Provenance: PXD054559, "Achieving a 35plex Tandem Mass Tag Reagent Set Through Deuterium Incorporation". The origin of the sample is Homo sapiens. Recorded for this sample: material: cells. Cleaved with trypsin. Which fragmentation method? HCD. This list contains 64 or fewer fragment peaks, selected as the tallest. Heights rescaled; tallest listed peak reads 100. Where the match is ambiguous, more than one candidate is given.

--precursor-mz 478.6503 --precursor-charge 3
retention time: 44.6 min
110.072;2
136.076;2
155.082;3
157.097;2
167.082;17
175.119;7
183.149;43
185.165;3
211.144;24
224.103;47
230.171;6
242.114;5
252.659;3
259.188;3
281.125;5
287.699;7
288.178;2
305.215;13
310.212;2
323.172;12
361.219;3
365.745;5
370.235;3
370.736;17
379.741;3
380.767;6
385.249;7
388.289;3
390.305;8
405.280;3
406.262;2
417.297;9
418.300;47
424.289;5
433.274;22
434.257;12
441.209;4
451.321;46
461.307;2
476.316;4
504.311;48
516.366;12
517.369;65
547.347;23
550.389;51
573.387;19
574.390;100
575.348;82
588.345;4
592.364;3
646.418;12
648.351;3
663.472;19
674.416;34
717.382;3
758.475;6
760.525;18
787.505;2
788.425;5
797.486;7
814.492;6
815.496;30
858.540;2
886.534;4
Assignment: [TMTpro]-QAAVPLVK[TMTpro] (confident)
Modified residues: a TMTpro tag on the N-terminus and a TMTpro tag on K8; Monoisotopic mass: 1432.9263 Da; Explained intensity: 37%; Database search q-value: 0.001; Organism: Homo sapiens; Neutral mass: 1432.929 Da; Residues whose order the peaks leave open: none
Peak assignments:
110.072;2 "?"
136.076;2 "?"
155.082;3 "?"
157.097;2 "?"
167.082;17 "?"
175.119;7 "?"
183.149;43 "?"
185.165;3 "?"
211.144;24 "?"
224.103;47 "?"
230.171;6 "?"
242.114;5 "?"
252.659;3 "?"
259.188;3 "?"
281.125;5 "?"
287.699;7 "?"
288.178;2 "?"
305.215;13 "whole tag"
310.212;2 "internal VPL"
323.172;12 "?"
361.219;3 "?"
365.745;5 "?"
370.235;3 "?"
370.736;17 "?"
379.741;3 "?"
380.767;6 "y4(2+)"
385.249;7 "?"
388.289;3 "?"
390.305;8 "?"
405.280;3 "a1"
406.262;2 "?"
417.297;9 "?"
418.300;47 "?"
424.289;5 "?"
433.274;22 "b1"
434.257;12 "?"
441.209;4 "?"
451.321;46 "y1"
461.307;2 "?"
476.316;4 "a2"
504.311;48 "b2"
516.366;12 "?"
517.369;65 "?"
547.347;23 "?"
550.389;51 "y2"
573.387;19 "?"
574.390;100 "?"
575.348;82 "b3"
588.345;4 "?"
592.364;3 "?"
646.418;12 "a4"
648.351;3 "?"
663.472;19 "y3"
674.416;34 "b4"
717.382;3 "?"
758.475;6 "?"
760.525;18 "y4"
787.505;2 "?"
788.425;5 "?"
797.486;7 "?"
814.492;6 "?"
815.496;30 "?"
858.540;2 "?"
886.534;4 "?"